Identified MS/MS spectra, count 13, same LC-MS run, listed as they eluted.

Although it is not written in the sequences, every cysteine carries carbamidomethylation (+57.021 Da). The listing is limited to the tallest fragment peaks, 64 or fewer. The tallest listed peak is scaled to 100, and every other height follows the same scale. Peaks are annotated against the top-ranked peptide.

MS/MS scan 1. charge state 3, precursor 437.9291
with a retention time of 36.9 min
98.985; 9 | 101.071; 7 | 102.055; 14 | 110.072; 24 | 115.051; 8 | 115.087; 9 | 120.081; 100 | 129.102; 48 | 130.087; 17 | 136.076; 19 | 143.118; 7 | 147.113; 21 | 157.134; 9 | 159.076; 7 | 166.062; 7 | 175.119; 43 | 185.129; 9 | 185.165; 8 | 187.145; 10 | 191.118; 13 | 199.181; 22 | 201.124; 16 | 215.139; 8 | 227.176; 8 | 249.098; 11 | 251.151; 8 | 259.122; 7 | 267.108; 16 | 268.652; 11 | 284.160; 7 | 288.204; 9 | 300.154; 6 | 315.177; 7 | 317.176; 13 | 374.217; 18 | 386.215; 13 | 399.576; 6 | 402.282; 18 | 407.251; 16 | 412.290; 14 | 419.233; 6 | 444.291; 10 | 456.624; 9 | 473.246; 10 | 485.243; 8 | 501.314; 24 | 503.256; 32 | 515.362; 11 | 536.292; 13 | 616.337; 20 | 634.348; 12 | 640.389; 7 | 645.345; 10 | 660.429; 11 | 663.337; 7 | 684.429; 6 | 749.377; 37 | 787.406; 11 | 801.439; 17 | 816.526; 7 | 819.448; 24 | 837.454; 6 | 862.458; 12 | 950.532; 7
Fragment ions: 175.119 is y_1 +R, 288.204 is y_2 +L, 444.291 is y_4 +GV, 501.314 is y_5 +G, 616.337 is y_6 +D, 787.406 is y_9 +GGG, 412.290 is b_4
Best match: KALVIGGGDGGVLR 90%
Mods: none; Elemental formula: C57H102N18O17; Theoretical neutral mass: 1310.7670 Da
Probable co-eluting peptide: RIHELTSLIVK, charge 3, m/z 436.94; its peaks: 147.113 is y_1, 407.251 is b_3, 536.292 is b_4, 660.429 is y_6, 837.454 is b_7

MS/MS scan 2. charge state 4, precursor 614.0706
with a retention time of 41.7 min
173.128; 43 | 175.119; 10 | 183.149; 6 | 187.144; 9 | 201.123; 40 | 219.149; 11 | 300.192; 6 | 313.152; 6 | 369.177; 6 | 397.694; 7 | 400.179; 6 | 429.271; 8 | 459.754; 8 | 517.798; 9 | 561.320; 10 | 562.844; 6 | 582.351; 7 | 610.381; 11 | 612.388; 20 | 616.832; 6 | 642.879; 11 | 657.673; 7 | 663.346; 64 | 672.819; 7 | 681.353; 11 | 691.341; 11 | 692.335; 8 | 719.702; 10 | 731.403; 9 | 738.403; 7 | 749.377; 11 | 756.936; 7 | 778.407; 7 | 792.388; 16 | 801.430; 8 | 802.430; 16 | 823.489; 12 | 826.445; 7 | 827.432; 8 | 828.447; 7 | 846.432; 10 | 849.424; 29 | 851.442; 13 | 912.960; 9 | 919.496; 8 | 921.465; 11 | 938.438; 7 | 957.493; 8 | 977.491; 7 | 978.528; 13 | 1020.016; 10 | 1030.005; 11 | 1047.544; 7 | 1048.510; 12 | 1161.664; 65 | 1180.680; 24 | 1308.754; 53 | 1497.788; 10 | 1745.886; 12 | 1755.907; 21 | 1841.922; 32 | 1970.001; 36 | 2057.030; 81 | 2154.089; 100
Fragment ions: 459.754 is y_8++, 1047.544 is y_9 +E, 1497.788 is y_13, 749.377 is y_13++, 827.432 is y_15++ +GV, 1841.922 is y_17 +ST, 921.465 is y_17++, 1970.001 is y_19 +GA, 2057.030 is y_20 +S, 2154.089 is y_21 +P, 201.123 is b_2 +SI, 300.192 is b_3 +V, 912.960 is y_17-NH3++, 1020.016 is y_20-H2O++, 681.353 is b_8-H2O, 173.128 is a_2, 313.152 is internal-PSGA
Best match: SIVPSGASTGVHEALELRDGDKSK 90%
Mods: none; Elemental formula: C103H173N31O38; Theoretical neutral mass: 2452.2558 Da

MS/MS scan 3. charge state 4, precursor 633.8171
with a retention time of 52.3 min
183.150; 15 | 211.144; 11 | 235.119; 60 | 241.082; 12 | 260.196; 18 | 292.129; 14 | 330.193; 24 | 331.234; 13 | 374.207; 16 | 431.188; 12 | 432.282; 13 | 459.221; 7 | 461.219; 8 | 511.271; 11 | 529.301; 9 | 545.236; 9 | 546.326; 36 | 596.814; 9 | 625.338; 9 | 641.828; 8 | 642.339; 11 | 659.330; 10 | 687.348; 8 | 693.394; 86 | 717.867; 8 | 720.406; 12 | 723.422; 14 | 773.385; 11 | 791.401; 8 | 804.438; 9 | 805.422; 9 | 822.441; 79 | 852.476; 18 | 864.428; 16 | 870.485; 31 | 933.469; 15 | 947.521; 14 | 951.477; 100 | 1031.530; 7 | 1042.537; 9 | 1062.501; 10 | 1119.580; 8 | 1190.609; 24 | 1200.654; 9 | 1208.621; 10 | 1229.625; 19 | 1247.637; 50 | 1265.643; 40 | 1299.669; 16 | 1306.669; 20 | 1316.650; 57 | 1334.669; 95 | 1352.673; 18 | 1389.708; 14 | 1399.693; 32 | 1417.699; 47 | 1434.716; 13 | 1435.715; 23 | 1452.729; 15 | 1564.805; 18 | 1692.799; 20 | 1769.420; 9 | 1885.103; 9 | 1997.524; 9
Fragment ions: 260.196 is y_2 +IK, 331.234 is y_3 +A, 432.282 is y_4 +T, 546.326 is y_5 +N, 693.394 is y_6 +F, 822.441 is y_7 +E, 951.477 is y_8 +E, 235.119 is b_2 +HP, 511.271 is b_4 +LY, 723.422 is b_6 +LV, 870.485 is b_7 +F, 1208.621 is b_11, 1265.643 is b_12 +G, 1352.673 is b_13 +S, 791.401 is b_15++ +TQ, 529.301 is y_5-NH3, 804.438 is y_7-H2O, 805.422 is y_7-NH3, 933.469 is y_8-H2O, 1062.501 is y_9-NH3, 330.193 is b_3-H2O, 852.476 is b_7-H2O, 1190.609 is b_11-H2O, 1247.637 is b_12-H2O, 1334.669 is b_13-H2O, 1435.715 is b_14-H2O, 1692.799 is b_16-H2O, 183.150 is internal-PL-CO, 211.144 is internal-PL, 374.207 is internal-PLY
Best match: HPLYLVFHGGSGSTQEEFNTAIK 99%
Mods: none; Elemental formula: C115H170N30O35; Theoretical neutral mass: 2531.2445 Da

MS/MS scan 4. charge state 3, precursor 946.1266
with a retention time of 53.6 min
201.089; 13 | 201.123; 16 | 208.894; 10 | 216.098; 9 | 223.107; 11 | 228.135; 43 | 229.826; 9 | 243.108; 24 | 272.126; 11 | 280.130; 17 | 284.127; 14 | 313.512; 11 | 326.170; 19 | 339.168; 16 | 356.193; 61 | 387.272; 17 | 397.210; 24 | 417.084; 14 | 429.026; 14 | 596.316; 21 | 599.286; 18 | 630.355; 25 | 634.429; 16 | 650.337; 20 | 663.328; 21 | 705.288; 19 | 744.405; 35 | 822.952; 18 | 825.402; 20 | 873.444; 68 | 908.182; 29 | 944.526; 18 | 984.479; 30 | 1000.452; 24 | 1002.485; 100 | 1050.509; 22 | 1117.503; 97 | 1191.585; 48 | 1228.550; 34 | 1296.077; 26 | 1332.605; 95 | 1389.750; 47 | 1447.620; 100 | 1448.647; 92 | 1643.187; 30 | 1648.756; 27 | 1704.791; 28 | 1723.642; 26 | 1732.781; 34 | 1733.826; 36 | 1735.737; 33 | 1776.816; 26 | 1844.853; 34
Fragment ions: 387.272 is y_3 +LVR, 630.355 is y_5 +NE, 744.405 is y_6 +N, 873.444 is y_7 +E, 1002.485 is y_8 +E, 1117.503 is y_9 +D, 1332.605 is y_11 +SQ, 1447.620 is y_12 +D, 1732.781 is y_15 +SVV, 1191.585 is y_21++, 228.135 is b_2 +IN, 356.193 is b_3 +Q, 596.316 is b_11++, 1389.750 is b_13 +VV, 984.479 is y_8-H2O, 1228.550 is y_10-NH3, 339.168 is b_3-NH3, 216.098 is internal-SQ, 243.108 is internal-NQ
Best match: INQVGNIVHESVVDSQDEENNELVR 99%
Mods: none; Elemental formula: C117H190N36O46; Theoretical neutral mass: 2835.3635 Da

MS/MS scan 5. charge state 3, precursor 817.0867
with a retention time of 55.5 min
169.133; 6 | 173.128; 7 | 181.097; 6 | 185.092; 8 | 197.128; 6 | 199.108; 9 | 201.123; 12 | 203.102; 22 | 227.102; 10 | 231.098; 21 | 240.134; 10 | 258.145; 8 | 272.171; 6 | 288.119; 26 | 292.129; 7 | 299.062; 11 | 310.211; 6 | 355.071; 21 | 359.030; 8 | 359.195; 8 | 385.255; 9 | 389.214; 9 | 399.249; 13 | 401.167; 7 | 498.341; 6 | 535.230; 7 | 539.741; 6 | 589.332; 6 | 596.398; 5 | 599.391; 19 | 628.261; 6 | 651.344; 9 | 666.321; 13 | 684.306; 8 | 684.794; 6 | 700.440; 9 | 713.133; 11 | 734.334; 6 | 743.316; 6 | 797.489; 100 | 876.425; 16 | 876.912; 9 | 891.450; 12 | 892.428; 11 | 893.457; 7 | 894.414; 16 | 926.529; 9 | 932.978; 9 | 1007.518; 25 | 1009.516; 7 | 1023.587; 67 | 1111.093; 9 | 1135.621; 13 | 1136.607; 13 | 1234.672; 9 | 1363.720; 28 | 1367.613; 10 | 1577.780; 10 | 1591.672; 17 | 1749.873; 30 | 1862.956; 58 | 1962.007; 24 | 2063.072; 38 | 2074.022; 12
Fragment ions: 389.214 is y_4, 651.344 is y_6 +YV, 1007.518 is y_9 +NEI, 1135.621 is y_10 +K, 1234.672 is y_11 +V, 1363.720 is y_12 +E, 1749.873 is y_16, 1862.956 is y_17 +L, 2063.072 is y_19 +TV, 231.098 is b_2 +TE, 288.119 is b_3 +G, 1962.007 is b_18, 201.123 is y_2-NH3, 258.145 is y_3-NH3, 891.450 is b_17-NH3++, 203.102 is a_2, 401.167 is internal-LGDD
Best match: TEGVTVLGDDVEVKNEIYVNGAK 99%
Mods: none; Elemental formula: C106H173N27O39; Theoretical neutral mass: 2448.2384 Da

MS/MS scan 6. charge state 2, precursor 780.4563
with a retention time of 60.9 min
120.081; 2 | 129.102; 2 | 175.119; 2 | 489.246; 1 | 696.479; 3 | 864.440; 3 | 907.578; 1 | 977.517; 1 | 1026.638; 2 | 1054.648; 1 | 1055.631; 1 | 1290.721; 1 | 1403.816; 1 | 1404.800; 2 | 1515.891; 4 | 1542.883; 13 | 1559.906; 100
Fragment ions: 175.119 is y_1 +R, 864.440 is y_7, 977.517 is y_8 +L, 1290.721 is y_11 +TVI, 1403.816 is y_12 +I, 696.479 is b_6, 907.578 is b_8 +PN, 1054.648 is b_9 +F, 489.246 is y_4-NH3, 1559.906 is precursor, 120.081 is imm(F)
Best match: RITVILPNFPYAR 90%
Mods: none; Elemental formula: C74H118N20O17; Theoretical neutral mass: 1558.8984 Da

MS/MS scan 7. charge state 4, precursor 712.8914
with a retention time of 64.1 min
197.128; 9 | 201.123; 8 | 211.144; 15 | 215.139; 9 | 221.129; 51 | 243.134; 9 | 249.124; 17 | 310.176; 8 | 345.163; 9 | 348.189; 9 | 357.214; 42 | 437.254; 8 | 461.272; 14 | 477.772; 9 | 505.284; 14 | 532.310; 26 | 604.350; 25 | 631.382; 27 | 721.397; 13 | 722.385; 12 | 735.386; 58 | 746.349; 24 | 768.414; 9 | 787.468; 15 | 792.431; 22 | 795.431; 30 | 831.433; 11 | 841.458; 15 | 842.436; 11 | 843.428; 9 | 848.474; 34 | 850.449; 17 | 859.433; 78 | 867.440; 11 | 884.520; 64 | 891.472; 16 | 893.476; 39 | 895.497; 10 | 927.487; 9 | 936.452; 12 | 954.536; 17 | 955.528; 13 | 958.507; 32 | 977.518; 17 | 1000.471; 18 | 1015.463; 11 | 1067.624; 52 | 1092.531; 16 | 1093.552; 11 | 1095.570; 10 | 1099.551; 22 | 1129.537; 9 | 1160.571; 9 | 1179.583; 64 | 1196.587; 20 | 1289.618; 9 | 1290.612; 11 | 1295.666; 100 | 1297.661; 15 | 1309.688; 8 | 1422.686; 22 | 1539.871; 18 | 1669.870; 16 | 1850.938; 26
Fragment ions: 348.189 is y_3 +SNK, 461.272 is y_4 +L, 532.310 is y_5 +A, 631.382 is y_6 +V, 787.468 is y_8 +GV, 884.520 is y_9 +P, 1539.871 is y_15, 201.123 is b_2 +LS, 437.254 is b_4 +HV, 867.440 is b_10, 1196.587 is b_13 +SLE, 1309.688 is b_14 +L, 357.214 is y_7-NH3++, 936.452 is b_11-H2O
Best match: LSHVSTGGGASLELLEGKDLPGVVALSNK 90%
Mods: none; Elemental formula: C124H210N34O42; Theoretical neutral mass: 2847.5342 Da
Probable co-eluting peptide: KIM[+15.9949]DQGGLVSDEIMVNMIK, charge 3, m/z 713.03; its peaks: 505.284 is y_4, 604.350 is y_5, 735.386 is y_6, 746.349 is b_7, 848.474 is y_7, 859.433 is b_8, 958.507 is b_9, 977.518 is y_8, 1160.571 is b_11, 1179.583 is y_10

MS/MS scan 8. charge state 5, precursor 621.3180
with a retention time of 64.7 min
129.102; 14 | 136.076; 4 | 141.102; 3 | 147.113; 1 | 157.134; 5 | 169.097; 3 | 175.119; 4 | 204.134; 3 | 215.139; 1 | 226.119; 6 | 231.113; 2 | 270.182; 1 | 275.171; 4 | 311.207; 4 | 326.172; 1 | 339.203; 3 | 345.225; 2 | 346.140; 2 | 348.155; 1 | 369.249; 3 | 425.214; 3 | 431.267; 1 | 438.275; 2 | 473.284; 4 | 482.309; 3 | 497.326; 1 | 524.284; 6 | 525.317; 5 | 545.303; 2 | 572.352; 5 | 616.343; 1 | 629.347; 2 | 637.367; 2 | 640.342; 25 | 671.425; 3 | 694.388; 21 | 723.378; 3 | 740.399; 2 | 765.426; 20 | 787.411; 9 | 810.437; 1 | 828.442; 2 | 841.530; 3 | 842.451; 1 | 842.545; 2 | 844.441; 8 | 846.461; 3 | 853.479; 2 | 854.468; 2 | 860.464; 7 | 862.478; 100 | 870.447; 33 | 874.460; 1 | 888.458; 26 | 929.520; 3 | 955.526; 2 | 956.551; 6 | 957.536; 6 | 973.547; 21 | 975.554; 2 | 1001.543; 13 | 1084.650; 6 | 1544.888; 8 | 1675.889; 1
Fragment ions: 147.113 is y_1 +K, 204.134 is y_2 +G, 275.171 is y_3 +A, 431.267 is y_5 +GV, 545.303 is y_6 +N, 616.343 is y_7 +A, 1675.889 is y_15, 640.342 is y_17+++ +DK, 129.102 is y_1-H2O, 787.411 is b_7-H2O, 136.076 is imm(Y)
Best match: YKLGQSQESYDKQFLRDWLTANGVAGK 90%
Mods: none; Elemental formula: C139H212N38O43; Theoretical neutral mass: 3101.5570 Da
Probable co-eluting peptide: SRAPIDFTIPAGIVYSR, charge 3, m/z 621.68; its peaks: 175.119 is y_1, 425.214 is y_3, 524.284 is y_4, 525.317 is b_5, 637.367 is y_5, 694.388 is y_6, 765.426 is y_7, 862.478 is y_8, 888.458 is b_8, 1001.543 is b_9

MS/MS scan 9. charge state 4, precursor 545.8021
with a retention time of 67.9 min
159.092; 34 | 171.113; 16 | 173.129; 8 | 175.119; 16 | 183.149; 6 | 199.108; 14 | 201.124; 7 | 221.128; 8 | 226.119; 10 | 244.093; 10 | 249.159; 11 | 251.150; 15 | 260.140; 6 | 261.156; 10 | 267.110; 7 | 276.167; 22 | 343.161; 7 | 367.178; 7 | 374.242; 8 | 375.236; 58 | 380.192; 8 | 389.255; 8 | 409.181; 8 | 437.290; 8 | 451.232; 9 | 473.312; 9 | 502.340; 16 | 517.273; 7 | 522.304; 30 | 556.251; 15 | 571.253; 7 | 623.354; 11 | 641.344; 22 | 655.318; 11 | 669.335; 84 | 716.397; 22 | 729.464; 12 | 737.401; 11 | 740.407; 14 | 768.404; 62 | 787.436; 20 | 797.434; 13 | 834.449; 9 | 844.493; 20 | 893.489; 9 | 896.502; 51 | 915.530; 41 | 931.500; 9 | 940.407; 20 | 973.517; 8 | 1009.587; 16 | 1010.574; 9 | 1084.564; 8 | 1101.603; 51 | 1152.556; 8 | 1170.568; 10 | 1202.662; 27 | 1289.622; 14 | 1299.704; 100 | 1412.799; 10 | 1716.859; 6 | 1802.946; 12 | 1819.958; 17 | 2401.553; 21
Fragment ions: 389.255 is y_3 +NKK, 502.340 is y_4 +L, 729.464 is y_6 +QV, 844.493 is y_7 +D, 915.530 is y_8 +A, 1101.603 is y_9 +W, 1202.662 is y_10 +T, 1299.704 is y_11 +P, 1412.799 is y_12 +L, 251.150 is b_2 +IH, 380.192 is b_3 +E, 451.232 is b_4 +A, 226.119 is b_4++, 669.335 is b_6 +AF, 768.404 is b_7 +V, 1084.564 is y_9-NH3, 641.344 is y_11-H2O++, 740.407 is a_7, 171.113 is internal-PT-CO, 199.108 is internal-PT, 244.093 is internal-DQ, 267.110 is internal-HE, 343.161 is internal-DQV, 571.253 is internal-PTWAD, 159.092 is imm(W)
Best match: IHEAAFVLPTWADQVLNKK 99%
Mods: none; Elemental formula: C102H158N26O27; Theoretical neutral mass: 2179.1790 Da

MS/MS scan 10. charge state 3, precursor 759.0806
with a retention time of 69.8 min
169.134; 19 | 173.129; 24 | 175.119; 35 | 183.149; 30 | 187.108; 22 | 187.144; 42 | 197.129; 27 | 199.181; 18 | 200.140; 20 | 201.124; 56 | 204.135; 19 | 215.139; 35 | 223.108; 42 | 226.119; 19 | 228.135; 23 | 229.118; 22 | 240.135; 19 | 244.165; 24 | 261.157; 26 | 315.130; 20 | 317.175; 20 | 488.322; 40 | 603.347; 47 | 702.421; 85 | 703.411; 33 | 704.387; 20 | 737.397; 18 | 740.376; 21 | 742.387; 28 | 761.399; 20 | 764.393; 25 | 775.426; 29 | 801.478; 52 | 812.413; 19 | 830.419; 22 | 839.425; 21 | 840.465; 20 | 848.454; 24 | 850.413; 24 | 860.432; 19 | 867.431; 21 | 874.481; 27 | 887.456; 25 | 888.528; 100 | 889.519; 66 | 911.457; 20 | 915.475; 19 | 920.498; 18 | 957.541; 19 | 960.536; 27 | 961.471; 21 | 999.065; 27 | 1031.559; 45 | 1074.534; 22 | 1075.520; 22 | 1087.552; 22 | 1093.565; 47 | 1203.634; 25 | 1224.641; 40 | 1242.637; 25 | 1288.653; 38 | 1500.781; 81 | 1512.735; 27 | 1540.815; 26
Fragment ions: 175.119 is y_1 +R, 488.322 is y_4 +LTV, 603.347 is y_5 +D, 702.421 is y_6 +V, 801.478 is y_7 +V, 888.528 is y_8 +S, 215.139 is b_2 +LT, 775.426 is b_7, 874.481 is b_8 +V, 1288.653 is b_12, 920.498 is y_17-NH3++, 197.129 is b_2-H2O, 187.144 is a_2, 244.165 is a_3
Best match: LTGM[+15.9949]SLRVPTTDVSVVDLTVR 98%
Mods: oxidation on M4; Elemental formula: C97H171N27O33S; Theoretical neutral mass: 2274.2253 Da

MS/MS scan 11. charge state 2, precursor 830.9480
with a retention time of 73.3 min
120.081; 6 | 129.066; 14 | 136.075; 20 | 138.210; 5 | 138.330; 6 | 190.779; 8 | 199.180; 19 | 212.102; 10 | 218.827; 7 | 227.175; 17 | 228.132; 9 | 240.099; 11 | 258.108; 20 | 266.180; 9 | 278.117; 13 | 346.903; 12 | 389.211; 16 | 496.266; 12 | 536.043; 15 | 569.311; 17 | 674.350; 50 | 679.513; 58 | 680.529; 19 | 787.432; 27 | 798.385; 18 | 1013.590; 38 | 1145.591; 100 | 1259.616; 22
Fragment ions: 389.211 is y_4, 674.350 is y_7 +GLD, 787.432 is y_8 +L, 1013.590 is y_10 +LI, 258.108 is b_2 +EQ, 240.099 is b_2-H2O, 136.075 is imm(Y)
Best match: EQYNILILGLDNAGK 90%
Mods: none; Elemental formula: C74H121N19O24; Theoretical neutral mass: 1659.8832 Da

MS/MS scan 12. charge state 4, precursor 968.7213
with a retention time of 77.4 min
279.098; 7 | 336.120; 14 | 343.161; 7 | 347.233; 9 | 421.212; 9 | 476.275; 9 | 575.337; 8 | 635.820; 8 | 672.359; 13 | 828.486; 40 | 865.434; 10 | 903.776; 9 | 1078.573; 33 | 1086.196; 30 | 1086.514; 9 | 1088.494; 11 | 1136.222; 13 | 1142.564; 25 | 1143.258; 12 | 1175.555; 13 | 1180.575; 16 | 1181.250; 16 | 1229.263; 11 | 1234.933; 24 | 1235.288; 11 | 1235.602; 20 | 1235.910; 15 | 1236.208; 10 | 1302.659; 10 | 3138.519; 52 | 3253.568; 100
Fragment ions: 347.233 is y_3 +SLK, 476.275 is y_4 +E, 575.337 is y_5 +V, 828.486 is y_8 +PGV, 1078.573 is y_10 +SY, 672.359 is y_12++ +HQ, 865.434 is y_16++, 3138.519 is y_28, 3253.568 is y_29 +D, 1302.659 is b_12-H2O, 279.098 is internal-YD, 336.120 is internal-YDG, 421.212 is internal-YSGL
Best match: GIYDGIDFALVRENTEGEYSGLEHQSYPGVVESLK 90%
Mods: none; Elemental formula: C172H259N43O59; Theoretical neutral mass: 3870.8588 Da

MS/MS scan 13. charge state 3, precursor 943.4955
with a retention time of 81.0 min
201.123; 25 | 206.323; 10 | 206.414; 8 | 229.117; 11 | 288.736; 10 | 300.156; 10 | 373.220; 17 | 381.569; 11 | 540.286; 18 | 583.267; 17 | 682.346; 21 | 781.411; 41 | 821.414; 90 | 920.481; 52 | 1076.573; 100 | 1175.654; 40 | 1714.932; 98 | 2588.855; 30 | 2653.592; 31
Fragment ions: 373.220 is y_3 +TPR, 821.414 is y_7, 920.481 is y_8 +V, 1076.573 is y_10 +GV, 1175.654 is y_11 +V, 1714.932 is y_16, 229.117 is b_2 +EV, 682.346 is b_7-H2O, 781.411 is b_8-H2O, 201.123 is a_2, 300.156 is internal-VEA, 540.286 is internal-PPM[+15.9949]VV
Best match: EVVEAATVVDTPPM[+15.9949]VVVGVVGYVETPR 90%
Mods: oxidation on M14; Elemental formula: C126H206N30O41S; Theoretical neutral mass: 2827.4677 Da

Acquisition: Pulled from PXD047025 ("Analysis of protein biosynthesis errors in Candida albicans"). The sample was obtained from Candida albicans. Glass-bead lysis, then 12% SDS-PAGE with 8 gel fractions per lane and in-gel tryptic digestion. C18 nanoLC with a 92 min gradient on a Q Exactive, DDA top-10 HCD. Reinjections used exclusion lists of the most abundant peptides. Digestion was done with trypsin. MS used: Q Exactive.